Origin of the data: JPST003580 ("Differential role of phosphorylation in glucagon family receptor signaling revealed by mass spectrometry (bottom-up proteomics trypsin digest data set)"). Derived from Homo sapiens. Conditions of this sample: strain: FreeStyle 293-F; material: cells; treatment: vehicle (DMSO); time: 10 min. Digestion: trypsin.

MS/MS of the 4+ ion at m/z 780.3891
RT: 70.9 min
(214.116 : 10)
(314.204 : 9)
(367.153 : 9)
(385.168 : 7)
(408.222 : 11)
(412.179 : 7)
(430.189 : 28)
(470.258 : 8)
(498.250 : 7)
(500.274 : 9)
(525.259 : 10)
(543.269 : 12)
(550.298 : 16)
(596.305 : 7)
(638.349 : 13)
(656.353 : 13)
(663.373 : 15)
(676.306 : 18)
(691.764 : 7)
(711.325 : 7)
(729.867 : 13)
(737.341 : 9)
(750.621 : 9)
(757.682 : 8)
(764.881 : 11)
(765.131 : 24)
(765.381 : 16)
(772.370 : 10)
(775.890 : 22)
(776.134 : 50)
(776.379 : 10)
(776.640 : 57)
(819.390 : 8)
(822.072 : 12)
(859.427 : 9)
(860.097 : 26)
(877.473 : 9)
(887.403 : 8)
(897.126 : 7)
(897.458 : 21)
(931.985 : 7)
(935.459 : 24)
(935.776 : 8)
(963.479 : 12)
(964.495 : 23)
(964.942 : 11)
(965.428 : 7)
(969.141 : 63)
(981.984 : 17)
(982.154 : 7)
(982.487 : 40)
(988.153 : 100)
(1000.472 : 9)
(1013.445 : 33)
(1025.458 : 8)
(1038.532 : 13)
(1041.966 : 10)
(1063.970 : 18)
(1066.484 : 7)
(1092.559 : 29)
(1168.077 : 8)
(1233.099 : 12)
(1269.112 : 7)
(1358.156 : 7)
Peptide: [Carbamidomethyl]-VGTDLLEEEITKFEEHVQSVDIAAFNK
Confidence: likely
Could also be: nothing close
Peak annotations: {"988.153": "y26³⁺", "969.141": "y25³⁺", "776.134": "parent-NH3⁴⁺", "1092.559": "y10", "430.189": "b4", "935.459": "y24³⁺", "964.495": "y9", "775.890": "parent-H2O⁴⁺", "897.458": "y23³⁺ iso1", "981.984": "y17²⁺", "550.298": "y5", "663.373": "y6", "1038.532": "y18²⁺", "656.353": "b6", "638.349": "b6-H2O", "543.269": "b5", "408.222": "y3", "525.259": "b5-H2O", "214.116": "b2", "776.379": "parent-NH3⁴⁺ iso1", "859.427": "y22³⁺", "877.473": "y8", "887.403": "b15-NH3²⁺", "819.390": "b21³⁺", "1025.458": "b9-H2O", "596.305": "y11²⁺", "412.179": "b4-H2O", "897.126": "y23³⁺"}